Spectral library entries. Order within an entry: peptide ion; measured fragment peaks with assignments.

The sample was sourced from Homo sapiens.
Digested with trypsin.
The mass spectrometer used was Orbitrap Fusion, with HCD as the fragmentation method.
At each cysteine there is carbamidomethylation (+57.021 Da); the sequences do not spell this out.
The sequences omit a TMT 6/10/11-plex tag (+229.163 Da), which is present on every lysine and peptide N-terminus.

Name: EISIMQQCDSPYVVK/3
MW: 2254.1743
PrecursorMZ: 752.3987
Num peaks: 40
120.080 9
133.043 24 immonium C(cam)
136.075 28 immonium Y
146.092 11
175.119 9
226.265 10
230.170 44 intact tag
233.128 40 int PY-CO
235.143 6
240.097 13
248.180 6
257.123 8 int QQ
260.105 16 int MQ
261.123 33 int PY
272.069 6
276.063 12 int CD
359.210 19 b1
360.190 10 int PYV
363.096 10 int CDS
376.275 82 y1
472.295 24 b2
475.343 100 y2
541.318 16 b3-H2O
559.326 83 b3
574.411 63 y3
644.417 23 a4
654.402 22 b4-H2O
672.411 100 b4
737.473 32 y4
775.456 7 a5
803.451 65 b5
820.478 9
834.527 61 y5
847.405 10
903.515 7 a6
921.551 13 y6
931.510 35 b6
1036.580 10 y7
1059.568 16 b7
1334.636 9 b9
Est. probability: 99%

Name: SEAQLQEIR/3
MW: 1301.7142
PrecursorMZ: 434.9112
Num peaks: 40
158.092 18 y1-NH3
175.119 37 y1
197.128 20
226.271 24
230.170 43 intact tag
250.672 40
263.681 14
264.150 8 y4-H2O++
271.176 10 y2-NH3
276.670 10
285.675 13
288.202 54 y2
317.201 19 b1
321.194 43
343.188 8
343.253 10
348.180 7
357.187 11
371.189 7 int LQE
376.275 51
400.276 10
417.244 27 y3
446.244 100 b2
477.322 83
489.288 17 a3
499.269 9 b3-H2O
500.338 16
517.281 70 b3
527.294 9 y4-H2O
528.276 24 y4-NH3
534.308 34
545.304 42 y4
590.401 19
598.335 27
617.342 14 a4
645.337 43 b4
658.391 26 y5
659.385 11
713.364 42
753.471 9
Est. probability: 99%